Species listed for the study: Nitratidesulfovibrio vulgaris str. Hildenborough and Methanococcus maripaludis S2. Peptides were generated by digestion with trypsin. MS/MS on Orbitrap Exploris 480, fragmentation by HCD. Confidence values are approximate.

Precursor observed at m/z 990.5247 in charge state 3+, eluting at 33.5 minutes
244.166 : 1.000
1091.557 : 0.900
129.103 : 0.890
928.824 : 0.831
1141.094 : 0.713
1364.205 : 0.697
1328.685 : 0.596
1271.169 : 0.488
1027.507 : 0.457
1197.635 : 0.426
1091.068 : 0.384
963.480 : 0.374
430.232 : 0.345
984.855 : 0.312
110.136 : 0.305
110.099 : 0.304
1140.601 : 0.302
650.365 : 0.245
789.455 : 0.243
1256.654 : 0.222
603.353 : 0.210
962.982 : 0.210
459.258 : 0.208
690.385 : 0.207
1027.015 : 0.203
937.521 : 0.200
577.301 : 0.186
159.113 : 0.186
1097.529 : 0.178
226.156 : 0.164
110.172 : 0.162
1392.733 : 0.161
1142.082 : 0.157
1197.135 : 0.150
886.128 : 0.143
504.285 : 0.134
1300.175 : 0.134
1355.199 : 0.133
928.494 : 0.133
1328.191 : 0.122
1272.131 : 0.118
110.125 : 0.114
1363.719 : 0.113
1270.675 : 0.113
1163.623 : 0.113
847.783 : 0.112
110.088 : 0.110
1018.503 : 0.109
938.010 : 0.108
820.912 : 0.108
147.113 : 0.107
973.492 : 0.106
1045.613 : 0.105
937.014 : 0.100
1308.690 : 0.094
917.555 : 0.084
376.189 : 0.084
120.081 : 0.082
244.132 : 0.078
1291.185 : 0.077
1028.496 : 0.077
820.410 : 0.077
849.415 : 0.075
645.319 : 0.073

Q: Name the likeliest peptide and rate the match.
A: SVKDFLVKQGVEASRLDTFGFGESQPK
Confidence in the match: very strong, 99%
Alternative assignments: none

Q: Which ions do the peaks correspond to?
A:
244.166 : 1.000 y2
1091.557 : 0.900 n/a
129.103 : 0.890 y1-H2O
928.824 : 0.831 n/a
1141.094 : 0.713 y21++ isotope
1364.205 : 0.697 n/a
1328.685 : 0.596 n/a
1271.169 : 0.488 n/a
1027.507 : 0.457 y19++ isotope
1197.635 : 0.426 n/a
1091.068 : 0.384 y20++
963.480 : 0.374 y18++ isotope
430.232 : 0.345 b4
984.855 : 0.312 parent-NH3+++
110.136 : 0.305 n/a
110.099 : 0.304 n/a
1140.601 : 0.302 y21++
650.365 : 0.245 n/a
789.455 : 0.243 b7
1256.654 : 0.222 n/a
603.353 : 0.210 n/a
962.982 : 0.210 y18++
459.258 : 0.208 y4
690.385 : 0.207 b6
1027.015 : 0.203 y19++
937.521 : 0.200 b17++ isotope
577.301 : 0.186 b5
159.113 : 0.186 a2
1097.529 : 0.178 y10
226.156 : 0.164 y2-H2O
110.172 : 0.162 n/a
1392.733 : 0.161 n/a
1142.082 : 0.157 n/a
1197.135 : 0.150 y22++
886.128 : 0.143 n/a
504.285 : 0.134 internal-KDFL
1300.175 : 0.134 n/a
1355.199 : 0.133 b25-NH3++
928.494 : 0.133 b17-NH3++
1328.191 : 0.122 y24++
1272.131 : 0.118 n/a
110.125 : 0.114 n/a
1363.719 : 0.113 b25++
1270.675 : 0.113 y23++
1163.623 : 0.113 n/a
847.783 : 0.112 n/a
110.088 : 0.110 n/a
1018.503 : 0.109 y19-NH3++
938.010 : 0.108 n/a
820.912 : 0.108 y15++ isotope
147.113 : 0.107 y1
973.492 : 0.106 n/a
1045.613 : 0.105 b9
937.014 : 0.100 b17++
1308.690 : 0.094 n/a
917.555 : 0.084 b8
376.189 : 0.084 internal-DFL
120.081 : 0.082 Imm-F
244.132 : 0.078 n/a
1291.185 : 0.077 n/a
1028.496 : 0.077 n/a
820.410 : 0.077 y15++
849.415 : 0.075 y8
645.319 : 0.073 y6

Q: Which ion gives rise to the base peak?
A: The peak at m/z 244.166 is the ion y2, which here means the last 2 residues (PK), charge 1+.

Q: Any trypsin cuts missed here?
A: The enzyme failed to cut after K3, K8 and R15, giving a count of 3.

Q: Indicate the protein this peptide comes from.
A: OmpA family protein (DVU_1422, Q72C62, Nitratidesulfovibrio vulgaris), residues 311 to 337.

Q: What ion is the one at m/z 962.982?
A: m/z 962.982: y18++, the last 18 residues (GVEASRLDTFGFGESQPK), charge 2+.